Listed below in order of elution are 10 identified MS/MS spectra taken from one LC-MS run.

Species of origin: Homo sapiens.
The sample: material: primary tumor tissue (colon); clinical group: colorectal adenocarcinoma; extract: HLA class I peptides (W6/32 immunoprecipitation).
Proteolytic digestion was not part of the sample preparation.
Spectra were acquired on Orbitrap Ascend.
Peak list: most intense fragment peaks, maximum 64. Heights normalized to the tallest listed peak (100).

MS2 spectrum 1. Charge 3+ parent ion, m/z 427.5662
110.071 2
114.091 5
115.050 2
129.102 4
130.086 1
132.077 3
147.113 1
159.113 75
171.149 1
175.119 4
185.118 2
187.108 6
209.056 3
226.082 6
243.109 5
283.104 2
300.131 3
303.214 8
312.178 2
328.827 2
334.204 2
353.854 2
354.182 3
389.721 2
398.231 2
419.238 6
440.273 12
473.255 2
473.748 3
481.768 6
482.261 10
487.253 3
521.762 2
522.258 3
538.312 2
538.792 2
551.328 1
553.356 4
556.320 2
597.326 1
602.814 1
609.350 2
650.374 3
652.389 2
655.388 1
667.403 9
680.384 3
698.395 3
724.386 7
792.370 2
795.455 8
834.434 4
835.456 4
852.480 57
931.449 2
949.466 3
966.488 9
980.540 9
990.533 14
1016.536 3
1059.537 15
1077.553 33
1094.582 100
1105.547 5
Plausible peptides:
- SVNQGQNIHRK (confident, 99%)
Precursor mass error: +1.7 ppm
Peak identities: 147.11 y1 | 303.21 y2 | 440.27 y3 | 553.36 y4 | 667.40 y5 | 334.20 y5 2+ | 795.46 y6 | 398.23 y6 2+ | 852.48 y7 | 980.54 y8 | 1094.58 y9 | 597.33 y10 2+ | 187.11 b2 | 129.10 y1-H2O | 130.09 y1-NH3 | 650.37 y5-NH3 | 389.72 y6-NH3 2+ | 835.46 y7-NH3 | 482.26 y8-NH3 2+ | 1077.55 y9-NH3 | 159.11 a2 | 243.11 int(NQ) | 300.13 int(NQG) | 110.07 imm H

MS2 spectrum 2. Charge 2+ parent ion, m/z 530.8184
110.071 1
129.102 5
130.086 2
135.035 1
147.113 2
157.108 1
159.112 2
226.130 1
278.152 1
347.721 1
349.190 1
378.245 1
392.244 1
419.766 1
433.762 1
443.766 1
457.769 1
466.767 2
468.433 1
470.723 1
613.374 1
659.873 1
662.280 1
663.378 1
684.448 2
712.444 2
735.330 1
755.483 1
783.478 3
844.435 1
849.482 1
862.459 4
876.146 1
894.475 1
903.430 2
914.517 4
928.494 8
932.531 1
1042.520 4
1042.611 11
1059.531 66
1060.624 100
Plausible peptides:
- RTLNKVAMK (probable, 90%)
Precursor mass error: -0.0 ppm
Peak identities: 147.11 y1 | 278.15 y2 | 349.19 y3 | 613.37 b5 | 712.44 b6 | 783.48 b7 | 392.24 b7 2+ | 914.52 b8 | 457.77 b8 2+ | 129.10 y1-H2O | 130.09 y1-NH3 | 443.77 y8-H2O 2+ | 347.72 b6-H2O 2+ | 684.45 a6 | 755.48 a7 | 1060.62 parent

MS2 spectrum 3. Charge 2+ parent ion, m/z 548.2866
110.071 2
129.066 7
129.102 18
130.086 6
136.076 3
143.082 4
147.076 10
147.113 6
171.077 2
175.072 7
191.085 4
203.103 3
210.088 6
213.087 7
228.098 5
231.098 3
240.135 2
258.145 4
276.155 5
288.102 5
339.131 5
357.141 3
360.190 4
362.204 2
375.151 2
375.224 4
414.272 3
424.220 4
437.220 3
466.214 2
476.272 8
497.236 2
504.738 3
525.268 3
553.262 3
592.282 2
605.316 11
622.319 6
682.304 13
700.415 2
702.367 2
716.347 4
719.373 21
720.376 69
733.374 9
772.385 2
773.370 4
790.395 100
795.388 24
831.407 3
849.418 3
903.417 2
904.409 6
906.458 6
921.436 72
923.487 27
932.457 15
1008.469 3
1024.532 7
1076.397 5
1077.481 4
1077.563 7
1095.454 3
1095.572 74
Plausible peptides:
- ATKIEEGGYK (confident, 99%)
Precursor mass error: -2.0 ppm
Peak identities: 147.11 y1 | 424.22 y4 | 553.26 y5 | 682.30 y6 | 795.39 y7 | 923.49 y8 | 1024.53 y9 | 414.27 b4 | 129.10 y1-H2O | 130.09 y1-NH3 | 906.46 y8-NH3 | 1095.57 parent | 136.08 imm Y
Another precursor seems to contribute: SSMGQETVEK/2 at m/z 548.25, with 175.07 b2 | 276.16 y2 | 375.22 y3 | 476.27 y4 | 605.32 y5 | 733.37 y6 | 790.40 y7 | 921.44 y8 | 1008.47 y9

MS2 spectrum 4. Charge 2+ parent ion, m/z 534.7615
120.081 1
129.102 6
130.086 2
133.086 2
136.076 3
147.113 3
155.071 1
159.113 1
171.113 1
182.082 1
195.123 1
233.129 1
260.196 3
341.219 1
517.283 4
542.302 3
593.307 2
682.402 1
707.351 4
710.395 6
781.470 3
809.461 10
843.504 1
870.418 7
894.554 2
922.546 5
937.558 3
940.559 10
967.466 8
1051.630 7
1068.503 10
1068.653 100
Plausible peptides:
- TPYNSRTVM (probable, 90%)
Precursor mass error: +1.4 ppm
Peak identities: 593.31 y5 | 707.35 y6 | 870.42 y7 | 967.47 y8 | 171.11 a2 | 136.08 imm Y

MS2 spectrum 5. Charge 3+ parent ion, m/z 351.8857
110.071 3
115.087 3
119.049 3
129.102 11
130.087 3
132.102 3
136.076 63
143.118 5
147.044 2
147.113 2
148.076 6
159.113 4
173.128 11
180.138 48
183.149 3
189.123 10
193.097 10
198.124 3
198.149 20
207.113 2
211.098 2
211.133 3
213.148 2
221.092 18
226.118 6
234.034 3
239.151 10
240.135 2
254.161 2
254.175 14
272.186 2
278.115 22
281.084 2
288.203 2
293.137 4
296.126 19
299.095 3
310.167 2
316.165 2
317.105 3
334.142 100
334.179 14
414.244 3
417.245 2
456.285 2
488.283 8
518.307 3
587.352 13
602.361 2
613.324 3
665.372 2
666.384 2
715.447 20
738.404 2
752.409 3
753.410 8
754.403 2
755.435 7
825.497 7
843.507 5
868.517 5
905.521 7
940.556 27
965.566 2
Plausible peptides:
- LPQKVAERL (confident, 99%)
Precursor mass error: +1.0 ppm
Peak identities: 132.10 y1 | 288.20 y2 | 417.25 y3 | 488.28 y4 | 587.35 y5 | 715.45 y6 | 843.51 y7 | 940.56 y8 | 825.50 y7-H2O | 905.52 b8-NH3 | 183.15 a2

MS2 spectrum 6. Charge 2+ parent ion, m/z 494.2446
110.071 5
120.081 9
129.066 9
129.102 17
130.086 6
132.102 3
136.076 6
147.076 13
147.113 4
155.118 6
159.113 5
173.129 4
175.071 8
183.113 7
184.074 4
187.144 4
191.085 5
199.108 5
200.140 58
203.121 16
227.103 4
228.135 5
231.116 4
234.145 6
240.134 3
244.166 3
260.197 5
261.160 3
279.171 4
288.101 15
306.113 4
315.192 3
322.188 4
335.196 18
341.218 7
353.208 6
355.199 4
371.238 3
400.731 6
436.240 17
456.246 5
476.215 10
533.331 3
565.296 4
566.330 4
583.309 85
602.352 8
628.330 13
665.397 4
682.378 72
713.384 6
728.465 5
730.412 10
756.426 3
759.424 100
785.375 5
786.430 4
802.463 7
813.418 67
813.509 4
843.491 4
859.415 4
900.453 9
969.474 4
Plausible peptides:
- SSMVFTTSK (confident, 99%)
Precursor mass error: +0.4 ppm
Peak identities: 147.11 y1 | 234.15 y2 | 335.20 y3 | 436.24 y4 | 583.31 y5 | 682.38 y6 | 813.42 y7 | 900.45 y8 | 175.07 b2 | 306.11 b3 | 129.10 y1-H2O | 130.09 y1-NH3 | 565.30 y5-H2O | 288.10 b3-H2O | 147.08 a2 | 203.12 int(MV-CO) | 231.12 int(MV) | 120.08 imm F

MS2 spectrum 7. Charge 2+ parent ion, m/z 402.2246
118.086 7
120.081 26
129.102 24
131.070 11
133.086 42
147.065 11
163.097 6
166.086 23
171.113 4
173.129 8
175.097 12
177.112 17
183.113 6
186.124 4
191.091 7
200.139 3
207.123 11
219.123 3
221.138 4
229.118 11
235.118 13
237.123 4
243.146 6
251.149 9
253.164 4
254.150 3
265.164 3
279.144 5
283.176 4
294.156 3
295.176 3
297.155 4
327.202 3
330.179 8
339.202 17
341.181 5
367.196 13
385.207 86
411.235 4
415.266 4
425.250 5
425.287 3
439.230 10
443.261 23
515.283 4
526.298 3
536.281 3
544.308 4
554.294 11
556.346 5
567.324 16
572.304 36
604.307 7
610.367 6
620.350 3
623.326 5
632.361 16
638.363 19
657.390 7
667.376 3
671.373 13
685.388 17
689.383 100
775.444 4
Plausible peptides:
- KAPGVGGAF (probable, 90%)
Precursor mass error: +1.1 ppm
Peak identities: 166.09 y1 | 237.12 y2 | 604.31 y7 | 200.14 b2 | 567.32 b7 | 638.36 b8 | 183.11 b2-NH3 | 620.35 b8-H2O | 610.37 a8 | 120.08 imm F

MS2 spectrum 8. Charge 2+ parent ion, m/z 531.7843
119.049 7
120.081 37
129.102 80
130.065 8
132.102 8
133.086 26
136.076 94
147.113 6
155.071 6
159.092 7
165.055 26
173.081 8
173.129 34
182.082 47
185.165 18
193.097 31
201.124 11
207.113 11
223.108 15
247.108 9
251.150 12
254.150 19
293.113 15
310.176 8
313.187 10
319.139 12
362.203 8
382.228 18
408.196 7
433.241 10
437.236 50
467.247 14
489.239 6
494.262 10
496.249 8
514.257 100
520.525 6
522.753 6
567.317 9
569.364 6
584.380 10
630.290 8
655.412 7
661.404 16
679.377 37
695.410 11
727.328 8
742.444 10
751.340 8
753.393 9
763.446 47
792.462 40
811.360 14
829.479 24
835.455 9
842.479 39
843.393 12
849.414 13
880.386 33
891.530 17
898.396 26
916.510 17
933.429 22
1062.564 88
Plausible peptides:
- GYFKSGLKY (confident, 99%)
Precursor mass error: -0.5 ppm
Peak identities: 182.08 y1 | 310.18 y2 | 567.32 y5 | 695.41 y6 | 842.48 y7 | 753.39 b7 | 193.10 a2 | 1062.56 parent | 120.08 imm F | 136.08 imm Y

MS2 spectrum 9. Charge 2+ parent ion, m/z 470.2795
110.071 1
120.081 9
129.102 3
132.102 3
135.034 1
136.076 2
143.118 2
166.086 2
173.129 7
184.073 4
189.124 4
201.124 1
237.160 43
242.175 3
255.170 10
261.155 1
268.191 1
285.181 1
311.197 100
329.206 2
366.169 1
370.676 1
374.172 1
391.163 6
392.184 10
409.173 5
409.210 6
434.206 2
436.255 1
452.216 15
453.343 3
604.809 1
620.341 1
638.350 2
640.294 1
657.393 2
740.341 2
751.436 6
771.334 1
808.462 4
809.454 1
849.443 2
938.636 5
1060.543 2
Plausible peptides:
- KPVEPSLGL (probable, 90%)
Precursor mass error: +0.8 ppm
Peak identities: 132.10 y1 | 189.12 y2 | 638.35 b6 | 751.44 b7 | 808.46 b8 | 436.26 b4-H2O | 620.34 b6-H2O

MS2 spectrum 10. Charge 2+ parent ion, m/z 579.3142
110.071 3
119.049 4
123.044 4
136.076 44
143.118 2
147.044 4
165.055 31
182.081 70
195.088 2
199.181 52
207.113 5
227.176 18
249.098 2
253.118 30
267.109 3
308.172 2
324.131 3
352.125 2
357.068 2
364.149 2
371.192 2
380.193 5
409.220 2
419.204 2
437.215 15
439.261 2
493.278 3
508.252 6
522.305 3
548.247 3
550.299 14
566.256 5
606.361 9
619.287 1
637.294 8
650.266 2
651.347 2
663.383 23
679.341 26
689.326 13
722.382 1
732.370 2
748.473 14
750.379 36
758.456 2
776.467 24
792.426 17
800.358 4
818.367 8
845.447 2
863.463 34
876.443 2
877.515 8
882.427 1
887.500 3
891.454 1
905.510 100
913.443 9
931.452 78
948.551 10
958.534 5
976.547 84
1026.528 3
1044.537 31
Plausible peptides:
- ILIEHGLEAY (confident, 99%)
Precursor mass error: +0.9 ppm
Peak identities: 182.08 y1 | 253.12 y2 | 689.33 y6 | 818.37 y7 | 931.45 y8 | 1044.54 y9 | 227.18 b2 | 606.36 b5 | 663.38 b6 | 776.47 b7 | 905.51 b8 | 976.55 b9 | 364.15 y3-H2O | 800.36 y7-H2O | 913.44 y8-H2O | 1026.53 y9-H2O | 758.46 b7-H2O | 887.50 b8-H2O | 958.53 b9-H2O | 199.18 a2 | 748.47 a7 | 877.52 a8 | 948.55 a9 | 195.09 int(HG) | 249.10 int(EH-H2O) | 267.11 int(EH) | 308.17 int(HGL) | 324.13 int(EHG) | 371.19 int(GLEA) | 380.19 int(IEH) | 437.22 int(IEHG) | 493.28 int(LIEH) | 110.07 imm H | 136.08 imm Y